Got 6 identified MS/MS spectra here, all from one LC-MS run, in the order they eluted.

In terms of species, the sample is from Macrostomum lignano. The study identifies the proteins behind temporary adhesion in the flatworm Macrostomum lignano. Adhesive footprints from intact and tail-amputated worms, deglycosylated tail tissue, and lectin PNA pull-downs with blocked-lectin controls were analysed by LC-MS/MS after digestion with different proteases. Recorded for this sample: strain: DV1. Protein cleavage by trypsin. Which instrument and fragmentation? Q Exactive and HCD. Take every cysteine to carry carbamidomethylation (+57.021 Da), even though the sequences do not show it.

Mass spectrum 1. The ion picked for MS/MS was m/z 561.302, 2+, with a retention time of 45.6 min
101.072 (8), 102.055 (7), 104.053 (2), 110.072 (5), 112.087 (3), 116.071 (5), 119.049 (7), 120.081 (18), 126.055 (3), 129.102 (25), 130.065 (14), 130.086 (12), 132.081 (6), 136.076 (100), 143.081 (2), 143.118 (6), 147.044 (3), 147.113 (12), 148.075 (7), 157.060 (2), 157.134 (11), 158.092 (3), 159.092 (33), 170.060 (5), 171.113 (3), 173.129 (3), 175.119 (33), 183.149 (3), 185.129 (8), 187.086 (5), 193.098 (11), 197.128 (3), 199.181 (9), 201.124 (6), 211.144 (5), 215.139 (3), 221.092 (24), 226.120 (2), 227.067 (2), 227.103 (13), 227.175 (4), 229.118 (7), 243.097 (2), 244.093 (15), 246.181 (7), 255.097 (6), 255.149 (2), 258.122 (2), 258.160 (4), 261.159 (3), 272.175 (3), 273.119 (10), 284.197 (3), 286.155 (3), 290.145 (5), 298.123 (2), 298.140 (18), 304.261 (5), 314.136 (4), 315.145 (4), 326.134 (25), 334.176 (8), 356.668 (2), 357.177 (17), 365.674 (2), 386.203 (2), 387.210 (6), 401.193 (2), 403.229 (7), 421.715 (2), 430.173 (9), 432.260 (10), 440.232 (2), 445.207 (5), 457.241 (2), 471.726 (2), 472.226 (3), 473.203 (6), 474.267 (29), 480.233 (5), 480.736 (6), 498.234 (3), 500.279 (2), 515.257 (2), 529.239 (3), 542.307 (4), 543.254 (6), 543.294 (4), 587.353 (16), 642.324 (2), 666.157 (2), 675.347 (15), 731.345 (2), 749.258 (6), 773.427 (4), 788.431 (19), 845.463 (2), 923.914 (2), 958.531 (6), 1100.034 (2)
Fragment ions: 147.113 -> y1 +K, 246.181 -> y2 +V, 432.260 -> y3 +W, 675.347 -> y5 +DQ, 788.431 -> y6 +I, 958.531 -> y8 +GI, 221.092 -> b2 +YG, 334.176 -> b3 +I, 129.102 -> y1-H2O, 130.086 -> y1-NH3, 542.307 -> y4-H2O, 543.294 -> y4-NH3, 386.203 -> y6-NH3^2, 193.098 -> a2, 284.197 -> int(GII), 357.177 -> int(IDQ), 430.173 -> int(DQW), 529.239 -> int(DQWV), 543.254 -> int(IDQW), 101.072 -> Q immonium, 136.076 -> Y immonium, 159.092 -> W immonium
Call: YGIIDQWVK
Certainty: 99%
Modifications: none; Elemental formula: C54H80N12O14; Monoisotopic mass: 1120.5917 Da; Explained intensity: 42%; Stretches of unproven order: D5-Q6

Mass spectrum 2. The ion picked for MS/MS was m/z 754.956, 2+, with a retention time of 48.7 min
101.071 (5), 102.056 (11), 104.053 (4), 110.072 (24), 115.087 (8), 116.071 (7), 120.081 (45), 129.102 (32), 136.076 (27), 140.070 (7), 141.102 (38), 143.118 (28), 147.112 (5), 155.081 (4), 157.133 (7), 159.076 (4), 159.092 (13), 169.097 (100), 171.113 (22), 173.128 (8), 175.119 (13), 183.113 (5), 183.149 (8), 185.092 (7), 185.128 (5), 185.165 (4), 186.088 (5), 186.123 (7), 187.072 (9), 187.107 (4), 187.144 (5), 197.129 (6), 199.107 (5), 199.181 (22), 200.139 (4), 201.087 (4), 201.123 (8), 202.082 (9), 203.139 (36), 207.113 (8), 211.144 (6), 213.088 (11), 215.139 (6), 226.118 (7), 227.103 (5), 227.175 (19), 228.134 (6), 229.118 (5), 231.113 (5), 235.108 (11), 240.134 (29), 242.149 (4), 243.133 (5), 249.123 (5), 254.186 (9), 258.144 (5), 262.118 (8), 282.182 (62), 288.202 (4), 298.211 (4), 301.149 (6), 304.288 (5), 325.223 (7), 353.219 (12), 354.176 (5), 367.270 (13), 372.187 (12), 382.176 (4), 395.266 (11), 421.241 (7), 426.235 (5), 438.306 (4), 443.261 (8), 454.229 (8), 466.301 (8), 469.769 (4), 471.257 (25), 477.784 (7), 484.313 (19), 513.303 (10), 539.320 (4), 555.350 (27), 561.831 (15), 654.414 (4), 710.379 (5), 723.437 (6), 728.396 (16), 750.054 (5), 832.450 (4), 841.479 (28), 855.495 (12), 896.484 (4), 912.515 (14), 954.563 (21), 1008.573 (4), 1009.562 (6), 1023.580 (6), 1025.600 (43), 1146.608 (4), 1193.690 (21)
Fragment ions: 203.139 -> y2 +LA, 484.313 -> y5 +PAL, 555.350 -> y6 +A, 171.113 -> b2 +AV, 258.144 -> b3 +S, 372.187 -> b4 +N, 471.257 -> b5 +V, 728.396 -> b7 +KE, 841.479 -> b8 +I, 421.241 -> b8^2, 954.563 -> b9 +I, 477.784 -> b9^2, 1025.600 -> b10 +A, 513.303 -> b10^2, 561.831 -> b11^2 +P, 1193.690 -> b12 +A, 185.128 -> y2-H2O, 298.211 -> y3-H2O, 240.134 -> b3-H2O, 354.176 -> b4-H2O, 454.229 -> b5-NH3, 710.379 -> b7-H2O, 1008.573 -> b10-NH3, 143.118 -> a2, 443.261 -> a5, 282.182 -> int(IAP), 301.149 -> int(VSN), 353.219 -> int(IAPA), 395.266 -> int(IIAP), 102.056 -> E immonium
Call: AVSNVKEIIAPALLA
Certainty: 99%
Modifications: none; Elemental formula: C69H121N17O20; Monoisotopic mass: 1507.8974 Da; Explained intensity: 42%; Stretches of unproven order: A1-V2, K6-E7, L14-A15

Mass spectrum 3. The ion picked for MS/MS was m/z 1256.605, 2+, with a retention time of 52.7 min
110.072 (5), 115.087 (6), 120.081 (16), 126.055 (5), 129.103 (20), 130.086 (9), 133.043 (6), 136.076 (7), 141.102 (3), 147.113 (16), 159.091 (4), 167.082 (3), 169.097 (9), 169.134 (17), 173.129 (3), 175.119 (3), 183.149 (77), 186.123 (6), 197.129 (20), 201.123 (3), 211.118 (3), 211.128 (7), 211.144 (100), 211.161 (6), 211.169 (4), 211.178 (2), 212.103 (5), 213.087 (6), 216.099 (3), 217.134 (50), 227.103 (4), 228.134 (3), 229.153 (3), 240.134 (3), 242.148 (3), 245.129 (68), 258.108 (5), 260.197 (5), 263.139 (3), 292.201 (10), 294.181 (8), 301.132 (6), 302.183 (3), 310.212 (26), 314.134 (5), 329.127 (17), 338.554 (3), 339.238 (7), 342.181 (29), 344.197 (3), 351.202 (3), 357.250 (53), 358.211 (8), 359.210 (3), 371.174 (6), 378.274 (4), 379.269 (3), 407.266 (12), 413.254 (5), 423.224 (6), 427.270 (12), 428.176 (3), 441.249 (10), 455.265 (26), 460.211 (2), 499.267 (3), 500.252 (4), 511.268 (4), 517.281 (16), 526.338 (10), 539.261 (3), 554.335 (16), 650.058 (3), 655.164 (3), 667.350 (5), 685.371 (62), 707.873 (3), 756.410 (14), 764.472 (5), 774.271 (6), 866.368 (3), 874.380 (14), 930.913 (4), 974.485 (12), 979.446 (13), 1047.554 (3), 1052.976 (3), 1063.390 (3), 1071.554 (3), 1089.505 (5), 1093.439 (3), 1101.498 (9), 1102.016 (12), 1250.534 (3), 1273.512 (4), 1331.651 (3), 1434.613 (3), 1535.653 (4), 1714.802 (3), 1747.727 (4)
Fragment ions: 147.113 -> y1 +K, 260.197 -> y2 +L, 357.250 -> y3 +P, 517.281 -> y4 +C, 685.371 -> y6 +PA, 756.410 -> y7 +A, 974.485 -> y9 +SM, 1089.505 -> y10 +D, 1434.613 -> y13 +NAC, 1535.653 -> y14 +T, 1747.727 -> y16 +PD, 874.380 -> y16^2, 930.913 -> y17^2 +L, 979.446 -> y18^2 +P, 1052.976 -> y19^2 +F, 1101.498 -> y20^2 +P, 211.144 -> b2 +IP, 310.212 -> b3 +V, 407.266 -> b4 +P, 554.335 -> b5 +F, 764.472 -> b7 +PL, 129.103 -> y1-H2O, 130.086 -> y1-NH3, 339.238 -> y3-H2O, 499.267 -> y4-H2O, 500.252 -> y4-NH3, 292.201 -> b3-H2O, 183.149 -> a2, 379.269 -> a4, 526.338 -> a5, 141.102 -> int(AP-CO), 169.097 -> int(AP), 169.134 -> int(PV-CO), 197.129 -> int(PV), 213.087 -> int(PD), 216.099 -> int(TN), 217.134 -> int(PF-CO), 240.134 -> int(APA), 245.129 -> int(PF), 294.181 -> int(PVP), 314.134 -> int(PDT), 329.127 -> int(PAC), 342.181 -> int(PFP), 344.197 -> int(VPF), 358.211 -> int(FPL), 371.174 -> int(CPL), 423.224 -> int(PLPD), 428.176 -> int(PDTN), 441.249 -> int(PVPF), 455.265 -> int(PFPL), 667.350 -> int(PFPLPD), 120.081 -> F immonium, 133.043 -> C(cam) immonium
Call: IPVPFPLPDTNACDSMAPACPLK as its M+1 isotope
Certainty: 99%
Modifications: only the fixed ones; Elemental formula: C111H175N27O33S3; Monoisotopic mass: 2510.2008 Da; Explained intensity: 82%; Stretches of unproven order: I1-P2, P8-D9, N11-C13, S15-M16, P18-A19

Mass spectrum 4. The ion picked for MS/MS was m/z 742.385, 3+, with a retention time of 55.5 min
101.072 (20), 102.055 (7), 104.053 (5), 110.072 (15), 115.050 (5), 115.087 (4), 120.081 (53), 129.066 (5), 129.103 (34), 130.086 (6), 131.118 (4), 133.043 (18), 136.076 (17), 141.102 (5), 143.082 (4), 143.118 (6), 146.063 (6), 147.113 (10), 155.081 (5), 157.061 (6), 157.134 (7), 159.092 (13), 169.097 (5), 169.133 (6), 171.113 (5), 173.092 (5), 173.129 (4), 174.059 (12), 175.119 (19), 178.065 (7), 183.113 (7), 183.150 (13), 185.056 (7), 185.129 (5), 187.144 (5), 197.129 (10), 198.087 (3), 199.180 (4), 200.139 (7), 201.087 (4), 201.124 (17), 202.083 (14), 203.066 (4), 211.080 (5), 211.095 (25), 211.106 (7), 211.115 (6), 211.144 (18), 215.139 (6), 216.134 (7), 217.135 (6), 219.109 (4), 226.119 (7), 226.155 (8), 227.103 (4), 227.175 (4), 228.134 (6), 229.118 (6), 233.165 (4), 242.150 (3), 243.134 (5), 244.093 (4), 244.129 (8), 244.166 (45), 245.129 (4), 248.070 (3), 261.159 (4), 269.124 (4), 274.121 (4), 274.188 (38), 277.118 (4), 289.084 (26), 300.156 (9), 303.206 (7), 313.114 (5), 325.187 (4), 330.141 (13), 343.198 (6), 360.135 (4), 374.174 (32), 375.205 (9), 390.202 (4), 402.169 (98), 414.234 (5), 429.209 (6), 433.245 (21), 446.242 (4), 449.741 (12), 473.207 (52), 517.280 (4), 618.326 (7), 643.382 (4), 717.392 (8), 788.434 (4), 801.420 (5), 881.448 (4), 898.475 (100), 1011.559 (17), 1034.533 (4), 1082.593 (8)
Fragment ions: 147.113 -> y1 +K, 244.166 -> y2 +P, 375.205 -> y3 +M, 446.242 -> y4 +A, 517.280 -> y5 +A, 618.326 -> y6 +T, 717.392 -> y7 +V, 788.434 -> y8 +A, 202.083 -> b2 +SN, 330.141 -> b3 +Q, 429.209 -> b4 +V, 129.103 -> y1-H2O, 130.086 -> y1-NH3, 226.155 -> y2-H2O, 898.475 -> y9-H2O, 449.741 -> y9-H2O^2, 185.056 -> b2-NH3, 313.114 -> b3-NH3, 226.119 -> int(TAA-H2O), 244.129 -> int(TAA), 274.121 -> int(AAM), 343.198 -> int(AVTA), 360.135 -> int(CQA), 390.202 -> int(LFE), 101.072 -> Q immonium, 102.055 -> E immonium, 104.053 -> M immonium, 120.081 -> F immonium, 133.043 -> C(cam) immonium
Call: SNQVSKLFELCQAVTAAMPK as its M+3 isotope
Certainty: 99%
Modifications: only the fixed ones; Elemental formula: C96H160N26O30S2; Monoisotopic mass: 2221.1235 Da; Explained intensity: 38%; Stretches of unproven order: S1-N2, S5-Q12

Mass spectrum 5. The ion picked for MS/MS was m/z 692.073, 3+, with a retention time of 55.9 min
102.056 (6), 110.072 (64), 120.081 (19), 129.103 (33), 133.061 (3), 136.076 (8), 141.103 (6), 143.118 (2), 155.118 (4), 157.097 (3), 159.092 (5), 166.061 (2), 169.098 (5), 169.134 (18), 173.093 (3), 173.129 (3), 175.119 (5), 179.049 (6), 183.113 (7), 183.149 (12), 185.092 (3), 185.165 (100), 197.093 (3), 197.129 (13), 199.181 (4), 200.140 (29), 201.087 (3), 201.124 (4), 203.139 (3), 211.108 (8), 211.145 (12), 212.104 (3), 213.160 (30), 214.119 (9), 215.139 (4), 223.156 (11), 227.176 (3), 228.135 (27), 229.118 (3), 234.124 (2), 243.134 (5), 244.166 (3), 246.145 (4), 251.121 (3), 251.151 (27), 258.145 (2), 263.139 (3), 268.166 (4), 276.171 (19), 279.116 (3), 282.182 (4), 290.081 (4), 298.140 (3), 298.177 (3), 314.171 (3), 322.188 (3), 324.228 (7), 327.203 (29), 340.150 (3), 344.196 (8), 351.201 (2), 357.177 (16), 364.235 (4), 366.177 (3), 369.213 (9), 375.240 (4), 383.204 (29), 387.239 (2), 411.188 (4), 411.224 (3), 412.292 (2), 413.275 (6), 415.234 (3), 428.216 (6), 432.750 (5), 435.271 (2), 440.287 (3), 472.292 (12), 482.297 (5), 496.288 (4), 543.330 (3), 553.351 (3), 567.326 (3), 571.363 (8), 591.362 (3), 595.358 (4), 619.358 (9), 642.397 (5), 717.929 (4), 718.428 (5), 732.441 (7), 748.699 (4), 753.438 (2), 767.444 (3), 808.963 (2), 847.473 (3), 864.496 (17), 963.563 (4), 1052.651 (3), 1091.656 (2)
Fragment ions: 133.061 -> y1 +N, 246.145 -> y2 +L, 383.204 -> y3 +H, 496.288 -> y4 +I, 567.326 -> y5 +A, 767.444 -> y7 +SL, 864.496 -> y8 +P, 432.750 -> y8^2, 963.563 -> y9 +V, 1091.656 -> y10 +K, 717.929 -> y13^2 +PVF, 213.160 -> b2 +LV, 327.203 -> b3 +N, 440.287 -> b4 +L, 228.135 -> y2-H2O, 229.118 -> y2-NH3, 366.177 -> y3-NH3, 847.473 -> y8-NH3, 808.963 -> y15-H2O^2, 185.165 -> a2, 412.292 -> a4, 268.166 -> int(APV), 298.140 -> int(EAP), 298.177 -> int(PSL), 314.171 -> int(LEA), 322.188 -> int(AIH), 344.196 -> int(PVF), 357.177 -> int(NLE), 364.235 -> int(IHL), 369.213 -> int(PSLA), 375.240 -> int(VFK), 411.224 -> int(LEAP), 415.234 -> int(APVF), 428.216 -> int(NLEA), 435.271 -> int(LAIH), 472.292 -> int(PVFK), 482.297 -> int(PSLAI), 571.363 -> int(PVFKV), 619.358 -> int(PSLAIH), 102.056 -> E immonium, 110.072 -> H immonium, 120.081 -> F immonium, 718.428 -> y13^2 iso1
Call: LVNLEAPVFKVPSLAIHLN
Certainty: 99%
Modifications: none; Elemental formula: C98H160N24O25; Monoisotopic mass: 2073.1986 Da; Explained intensity: 57%; Stretches of unproven order: L1-V2, E5-A6, P7-F9, S13-L14

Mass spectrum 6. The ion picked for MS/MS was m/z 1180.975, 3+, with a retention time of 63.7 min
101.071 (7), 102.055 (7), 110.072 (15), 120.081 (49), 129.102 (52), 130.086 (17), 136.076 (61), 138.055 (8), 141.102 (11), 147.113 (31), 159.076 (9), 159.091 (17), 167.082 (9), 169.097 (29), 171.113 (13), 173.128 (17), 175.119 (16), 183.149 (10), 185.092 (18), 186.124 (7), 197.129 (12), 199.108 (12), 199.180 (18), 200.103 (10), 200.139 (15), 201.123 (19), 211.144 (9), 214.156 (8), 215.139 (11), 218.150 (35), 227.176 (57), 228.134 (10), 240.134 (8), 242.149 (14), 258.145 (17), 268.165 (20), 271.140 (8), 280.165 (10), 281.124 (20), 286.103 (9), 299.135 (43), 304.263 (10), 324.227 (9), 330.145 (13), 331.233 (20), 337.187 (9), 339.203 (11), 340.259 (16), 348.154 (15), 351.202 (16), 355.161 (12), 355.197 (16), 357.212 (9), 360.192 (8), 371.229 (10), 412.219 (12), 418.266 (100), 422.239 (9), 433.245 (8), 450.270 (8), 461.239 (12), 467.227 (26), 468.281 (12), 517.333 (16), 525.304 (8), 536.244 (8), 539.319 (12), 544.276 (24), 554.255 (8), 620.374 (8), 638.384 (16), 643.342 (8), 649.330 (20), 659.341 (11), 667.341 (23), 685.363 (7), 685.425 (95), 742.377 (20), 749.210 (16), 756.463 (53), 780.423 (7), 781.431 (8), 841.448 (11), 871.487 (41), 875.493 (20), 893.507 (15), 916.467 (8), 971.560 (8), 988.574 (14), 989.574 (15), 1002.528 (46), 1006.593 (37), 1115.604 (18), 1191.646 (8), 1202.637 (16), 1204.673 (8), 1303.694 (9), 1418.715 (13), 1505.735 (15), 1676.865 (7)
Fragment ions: 147.113 -> y1 +K, 218.150 -> y2 +A, 331.233 -> y3 +L, 418.266 -> y4 +S, 517.333 -> y5 +V, 685.425 -> y7 +PA, 756.463 -> y8 +A, 871.487 -> y9 +D, 1002.528 -> y10 +M, 1115.604 -> y11 +L, 1202.637 -> y12 +S, 1303.694 -> y13 +T, 1418.715 -> y14 +D, 1505.735 -> y15 +S, 227.176 -> b2 +IL, 340.259 -> b3 +L, 638.384 -> b6 +PSN, 893.507 -> b9 +PAS, 1006.593 -> b10 +L, 1204.673 -> b12 +PT, 129.102 -> y1-H2O, 130.086 -> y1-NH3, 200.139 -> y2-H2O, 201.123 -> y2-NH3, 643.342 -> y13-H2O^2, 620.374 -> b6-H2O, 875.493 -> b9-H2O, 988.574 -> b10-H2O, 989.574 -> b10-NH3, 199.180 -> a2, 141.102 -> int(PA-CO), 159.076 -> int(AS), 167.082 -> int(PS-H2O), 169.097 -> int(PA), 171.113 -> int(GL), 183.149 -> int(LP-CO), 185.092 -> int(PS), 197.129 -> int(LT-H2O), 199.108 -> int(PT), 211.144 -> int(LP), 215.139 -> int(LT), 240.134 -> int(APA), 258.145 -> int(TVG), 268.165 -> int(PAV), 281.124 -> int(PSN-H2O), 299.135 -> int(PSN), 324.227 -> int(LLP), 330.145 -> int(PSY-H2O), 339.203 -> int(APAV), 348.154 -> int(PSY), 355.161 -> int(DAPA), 355.197 -> int(PAVS), 357.212 -> int(VGLS), 371.229 -> int(LTVG), 412.219 -> int(LPSN), 461.239 -> int(PSYL), 467.227 -> int(PSNPA), 468.281 -> int(PAVSL), 539.319 -> int(PAVSLA), 554.255 -> int(PSNPAS), 659.341 -> int(PTPSYL), 136.076 -> Y immonium
Call: ILLPSNPASLPTPSYLTVGLSDTSLMDAPAVSLAK as its M+1 isotope
Certainty: 99%
Modifications: none; Elemental formula: C159H263N37O51S; Monoisotopic mass: 3538.8844 Da; Explained intensity: 74%; Stretches of unproven order: P4-N6, P7-S9, P11-T12, P13-L20, P29-A30